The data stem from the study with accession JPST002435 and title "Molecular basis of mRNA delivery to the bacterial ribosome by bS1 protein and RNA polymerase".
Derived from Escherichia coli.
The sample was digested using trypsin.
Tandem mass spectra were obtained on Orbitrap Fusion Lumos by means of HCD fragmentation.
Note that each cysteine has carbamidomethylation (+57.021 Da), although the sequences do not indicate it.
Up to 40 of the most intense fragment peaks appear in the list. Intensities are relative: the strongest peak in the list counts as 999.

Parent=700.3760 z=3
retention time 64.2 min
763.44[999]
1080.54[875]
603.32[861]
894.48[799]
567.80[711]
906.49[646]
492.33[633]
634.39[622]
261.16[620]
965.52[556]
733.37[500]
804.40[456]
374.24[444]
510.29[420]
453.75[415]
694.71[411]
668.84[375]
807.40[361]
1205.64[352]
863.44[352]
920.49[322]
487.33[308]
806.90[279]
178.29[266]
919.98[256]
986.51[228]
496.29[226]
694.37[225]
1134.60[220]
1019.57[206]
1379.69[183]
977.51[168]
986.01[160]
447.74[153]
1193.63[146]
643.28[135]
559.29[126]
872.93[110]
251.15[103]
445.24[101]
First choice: KIIHPMGEIDAMEFLINK
Chance of being right: 99%
PTMs: none | Elemental formula: C95H155N23O26S2 | Precursor error: +5.1 ppm | Backbone bonds with an ion: 13 of 17 | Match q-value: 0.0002 | Source protein: Transcription termination factor Rho (rho, P0AG32) | Protein positions: 385-402 | Protein's organism: Escherichia coli | Precursor neutral mass: 2098.106 Da
Assigned peaks:
763.44[999] "y6+"
1080.54[875] "y9+"
603.32[861] "b11++"
894.48[799] "y7+"
567.80[711] "b10++"
906.49[646] "b8+"
492.33[633] "b4+"
634.39[622] "y5+"
261.16[620] "y2+"
965.52[556] "y8+"
733.37[500] "b13++"
804.40[456] "y14++"
374.24[444] "y3+"
510.29[420] "b9++"
453.75[415] "b8++"
694.71[411] "prec-NH3+++"
668.84[375] "b12++"
807.40[361] "b14++ 13C"
1205.64[352] "b11+"
863.44[352] "b15++"
920.49[322] "b16++ 13C"
487.33[308] "y4+"
806.90[279] "b14++"
178.29[266] "?"
919.98[256] "b16++"
986.51[228] "y17++ 13C"
496.29[226] "?"
694.37[225] "prec-H2O+++"
1134.60[220] "b10+"
1019.57[206] "b9+"
1379.69[183] "y12+"
977.51[168] "y17-NH3++"
986.01[160] "y17++"
447.74[153] "y7++"
1193.63[146] "y10+"
643.28[135] "PMGEID internal"
559.29[126] "b10-NH3++"
872.93[110] "y15++"
251.15[103] "IH internal"
445.24[101] "b8-NH3++"